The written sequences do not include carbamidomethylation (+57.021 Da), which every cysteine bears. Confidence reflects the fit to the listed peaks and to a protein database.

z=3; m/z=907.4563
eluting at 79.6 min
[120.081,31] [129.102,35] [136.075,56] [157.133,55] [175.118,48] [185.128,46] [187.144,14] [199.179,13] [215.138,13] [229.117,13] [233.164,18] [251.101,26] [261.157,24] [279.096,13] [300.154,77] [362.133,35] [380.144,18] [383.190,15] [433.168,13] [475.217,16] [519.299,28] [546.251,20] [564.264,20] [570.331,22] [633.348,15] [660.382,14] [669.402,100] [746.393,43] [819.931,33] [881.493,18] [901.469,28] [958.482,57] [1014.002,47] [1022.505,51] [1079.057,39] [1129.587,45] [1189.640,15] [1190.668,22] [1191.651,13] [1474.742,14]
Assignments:
* 120.081 = Imm-F
* 136.075 = Imm-Y
* 157.133 = a(2)
* 175.118 = y(1)
* 185.128 = b(2)
* 187.144 = int. TI-CO
* 215.138 = int. TI
* 229.117 = int. LD
* 251.101 = int. DY-CO
* 279.096 = int. DY
* 300.154 = b(3)
* 362.133 = int. DYT-H2O
* 380.144 = int. DYT
* 519.299 = y(9)++
* 546.251 = b(5)-H2O
* 564.264 = b(5)
* 570.331 = y(5)
* 633.348 = y(11)++
* 669.402 = y(6)
* 746.393 = y(13)++
* 819.931 = y(14)++
* 881.493 = y(8)
* 901.469 = y(15)++
* 958.482 = y(16)++
* 1014.002 = y(17)-NH3++
* 1022.505 = y(17)++
* 1079.057 = y(18)++
* 1129.587 = y(19)++
* 1474.742 = y(13)-NH3
Proposed sequence: ALDYTIQNYFPELDRPDVPQGLR
Probability: 0.99
Modified residues: none
Molecular formula: C123H186N32O38
Calculated monoisotopic mass: 2719.3606 Da
Share of listed intensity explained: 84%
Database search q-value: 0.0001
Measured neutral mass: 2719.347 Da
Order taken from the database: A1-L2, P11-E12, L13-D14, P16-D17, P19-L22

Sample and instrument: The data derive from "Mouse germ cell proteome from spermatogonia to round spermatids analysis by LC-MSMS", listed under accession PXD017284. Organism of origin: Mus musculus. The sample: material: male germ cells; fraction: fraction 3. Digestion: trypsin. Measured on Q Exactive HF (HCD).